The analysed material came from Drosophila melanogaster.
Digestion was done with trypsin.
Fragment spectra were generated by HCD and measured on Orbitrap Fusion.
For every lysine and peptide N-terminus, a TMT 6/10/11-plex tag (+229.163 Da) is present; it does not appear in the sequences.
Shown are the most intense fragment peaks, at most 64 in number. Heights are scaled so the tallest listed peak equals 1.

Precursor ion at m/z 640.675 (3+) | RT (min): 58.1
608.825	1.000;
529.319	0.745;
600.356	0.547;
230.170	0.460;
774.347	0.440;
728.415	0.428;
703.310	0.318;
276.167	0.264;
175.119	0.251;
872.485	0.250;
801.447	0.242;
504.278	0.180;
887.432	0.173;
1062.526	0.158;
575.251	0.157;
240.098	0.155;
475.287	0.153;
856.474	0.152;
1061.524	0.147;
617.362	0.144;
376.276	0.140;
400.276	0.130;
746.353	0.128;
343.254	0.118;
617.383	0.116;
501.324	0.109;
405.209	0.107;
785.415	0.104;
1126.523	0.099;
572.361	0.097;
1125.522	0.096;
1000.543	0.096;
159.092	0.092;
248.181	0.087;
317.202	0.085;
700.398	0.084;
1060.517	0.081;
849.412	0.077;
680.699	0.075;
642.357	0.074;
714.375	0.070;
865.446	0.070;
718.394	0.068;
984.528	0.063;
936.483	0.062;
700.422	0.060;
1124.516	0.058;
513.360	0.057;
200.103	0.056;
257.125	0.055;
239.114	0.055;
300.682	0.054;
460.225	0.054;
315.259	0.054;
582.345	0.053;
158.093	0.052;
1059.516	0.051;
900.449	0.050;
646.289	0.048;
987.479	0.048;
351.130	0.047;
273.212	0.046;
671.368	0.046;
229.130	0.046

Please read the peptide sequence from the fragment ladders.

Since the precursor at m/z 640.675 has charge 3+, its neutral mass is 1919.003 Da.

y-ion ladder, read starting at the C-terminus, from H2O plus a proton (19.018):
y1 175.119: +156.101 = R
y2 276.167: +101.048 = T
y3 405.209: +129.042 = E
y4 504.278: +99.069 = V
y5 617.362: +113.084 = L/I
y7 865.446: +248.084 = a gap (could be M(+15.99) + T, in either order)
y8 936.483: +71.037 = A
MH+ exceeds the last y ion by 983.53, corresponding to a gap of unknown composition

b series, read from the N-terminus, beginning at a proton (1.007):
b1 343.254: +342.247 = L/I with the terminal +229.16
b2 400.276: +57.022 = G
b3 529.319: +129.043 = E
b4 600.356: +71.037 = A
b5 728.415: +128.059 = Q
b6 856.474: +128.059 = Q
b7 984.528: +128.054 = Q

These singly charged ions give only part of the sequence: LGEAQQQA[gap 248.084]LVETR. Each L may be isoleucine.

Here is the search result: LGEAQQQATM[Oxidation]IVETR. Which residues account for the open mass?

248.084: TM[Oxidation], 248.083 by calculation
Calculated mass 1918.999 Da; observed 1919.003 Da.

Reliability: secure
Ion assignments:
- y1-NH3, 158.093
- y1, 175.119
- whole tag, 230.170
- y2, 276.167
- a1, 315.259
- b1, 343.254
- b2, 400.276
- y3, 405.209
- a3, 501.324
- y4, 504.278
- b3, 529.319
- a4, 572.361
- b4-H2O, 582.345
- b4, 600.356
- y5, 617.362
- y6-CH4SO, 700.398
- a5, 700.422
- b5, 728.415
- y7-CH4SO, 801.447
- b6, 856.474
- y7, 865.446
- y8-CH4SO, 872.485
- y8, 936.483
- b7, 984.528
- y9-CH4SO, 1000.543